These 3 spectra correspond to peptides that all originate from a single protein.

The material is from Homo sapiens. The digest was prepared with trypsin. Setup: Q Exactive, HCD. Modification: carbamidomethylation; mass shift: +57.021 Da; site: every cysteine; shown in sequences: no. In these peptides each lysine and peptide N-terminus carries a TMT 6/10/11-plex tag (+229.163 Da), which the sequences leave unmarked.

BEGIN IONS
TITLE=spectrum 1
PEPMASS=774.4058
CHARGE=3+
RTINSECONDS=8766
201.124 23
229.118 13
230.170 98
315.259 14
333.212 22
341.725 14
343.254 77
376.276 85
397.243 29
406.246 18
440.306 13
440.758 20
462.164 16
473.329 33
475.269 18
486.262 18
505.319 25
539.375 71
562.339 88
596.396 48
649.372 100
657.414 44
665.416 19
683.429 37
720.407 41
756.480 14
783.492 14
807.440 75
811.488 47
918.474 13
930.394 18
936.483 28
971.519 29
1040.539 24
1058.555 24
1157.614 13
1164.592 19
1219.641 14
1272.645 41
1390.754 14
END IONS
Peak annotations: 376.276 [y1 +K] | 505.319 [y2 +E] | 562.339 [y3 +G] | 649.372 [y4 +S] | 720.407 [y5 +A] | 807.440 [y6 +S] | 936.483 [y7 +E] | 1164.592 [y9 +DL] | 343.254 [b1 +L] | 440.306 [b2 +P] | 539.375 [b3 +V] | 596.396 [b4 +G] | 683.429 [b5 +S] | 811.488 [b6 +Q] | 971.519 [b7 +C] | 1058.555 [b8 +S] | 1157.614 [b9 +V] | 1272.645 [b10 +D] | 918.474 [y7-H2O] | 665.416 [b5-H2O] | 1040.539 [b8-H2O] | 315.259 [a1] | 783.492 [a6] | 201.124 [internal DL-CO] | 229.118 [internal DL] | 462.164 [internal CSVD] | 230.170 [intact tag]
Hits:
1. LPVGSQCSVDLESASGEK | 99%

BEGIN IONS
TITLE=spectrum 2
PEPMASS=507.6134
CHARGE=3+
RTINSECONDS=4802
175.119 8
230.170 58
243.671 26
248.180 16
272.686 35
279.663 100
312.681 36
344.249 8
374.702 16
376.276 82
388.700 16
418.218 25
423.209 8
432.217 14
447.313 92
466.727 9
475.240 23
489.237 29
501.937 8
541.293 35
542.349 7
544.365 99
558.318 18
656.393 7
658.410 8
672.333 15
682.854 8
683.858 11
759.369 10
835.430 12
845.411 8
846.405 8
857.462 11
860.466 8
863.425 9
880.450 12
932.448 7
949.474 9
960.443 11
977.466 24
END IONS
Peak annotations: 376.276 [y1 +K] | 447.313 [y2 +A] | 544.365 [y3 +P] | 272.686 [y3++] | 658.410 [y4 +N] | 558.318 [b3 +RGD] | 279.663 [b3++] | 388.700 [b5++ +MS] | 863.425 [b6 +S] | 432.217 [b6++] | 977.466 [b7 +N] | 489.237 [b7++] | 541.293 [b3-NH3] | 672.333 [b4-NH3] | 759.369 [b5-NH3] | 845.411 [b6-H2O] | 846.405 [b6-NH3] | 423.209 [b6-H2O++] | 960.443 [b7-NH3] | 835.430 [a6] | 949.474 [a7] | 501.937 [prec-NH3+++] | 230.170 [intact tag]
Hits:
1. RGDMSSNPAK | 99%

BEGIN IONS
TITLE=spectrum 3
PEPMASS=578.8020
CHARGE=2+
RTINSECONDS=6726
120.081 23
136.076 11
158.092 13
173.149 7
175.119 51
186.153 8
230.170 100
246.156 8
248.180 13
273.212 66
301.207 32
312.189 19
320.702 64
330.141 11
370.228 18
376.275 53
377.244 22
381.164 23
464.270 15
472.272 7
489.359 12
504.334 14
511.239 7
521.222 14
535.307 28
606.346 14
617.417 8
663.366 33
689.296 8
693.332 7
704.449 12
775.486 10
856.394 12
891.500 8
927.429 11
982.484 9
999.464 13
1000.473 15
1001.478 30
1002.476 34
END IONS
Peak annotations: 175.119 [y1 +R] | 693.332 [y7] | 856.394 [y8 +Y] | 301.207 [b1 +A] | 464.270 [b2 +Y] | 535.307 [b3 +A] | 606.346 [b4 +A] | 663.366 [b5 +G] | 982.484 [b8 +FGD] | 158.092 [y1-NH3] | 330.141 [y3-NH3] | 273.212 [a1] | 120.081 [imm(F)] | 136.076 [imm(Y)] | 230.170 [intact tag]
Hits:
1. AYAAGFGDR | 99%

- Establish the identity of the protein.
  Tenascin (TNC, P24821).